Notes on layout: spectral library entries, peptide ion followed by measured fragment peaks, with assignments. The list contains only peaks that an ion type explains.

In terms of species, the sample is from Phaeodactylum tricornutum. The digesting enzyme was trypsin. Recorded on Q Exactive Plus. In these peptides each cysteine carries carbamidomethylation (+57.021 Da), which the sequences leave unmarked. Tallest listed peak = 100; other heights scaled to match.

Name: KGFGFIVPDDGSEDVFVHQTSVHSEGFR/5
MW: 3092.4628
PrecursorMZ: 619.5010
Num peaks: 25
213.086 37 internal-PD
266.124 11 internal-HQ
328.112 20 internal-PDD
366.673 13 y6++
379.207 15 y3+
537.280 43 b5+
565.268 12 y10-H2O++
595.281 39 y5+
622.370 27 a6+
642.806 41 y11++
650.364 100 b6+
692.328 39 b19+++
721.440 13 a7+
732.338 23 y6+
749.434 47 b7+
765.872 19 y13++
782.351 14 y21+++
872.922 13 y15++
918.439 19 y8+
943.502 30 b9-H2O+
1009.466 12 y18++
1019.489 41 y9+
1124.495 14 y20++
1147.546 28 y10+
1284.603 24 y11+
Conf.: very high, 99%

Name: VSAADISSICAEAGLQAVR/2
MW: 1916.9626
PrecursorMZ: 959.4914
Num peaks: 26
159.076 10 internal-SA
169.097 16 b2-H2O+
175.119 27 y1+
187.107 12 b2+
201.086 10 internal-AE
201.123 13 internal-IS
240.134 24 b3-H2O+
258.108 17 internal-AAD
258.144 12 b3+
329.181 8 b4+
345.139 31 internal-SAAD
345.223 9 y3+
426.197 9 b5-H2O+
444.209 25 b5+
473.283 10 y4+
557.292 8 b6+
643.388 15 y6+
714.426 24 y7+
843.471 17 y8+
914.506 25 y9+
1074.535 75 y10+
1187.622 26 y11+
1274.650 43 y12+
1361.684 100 y13+
1474.762 20 y14+
1589.803 15 y15+
Conf.: very high, 99%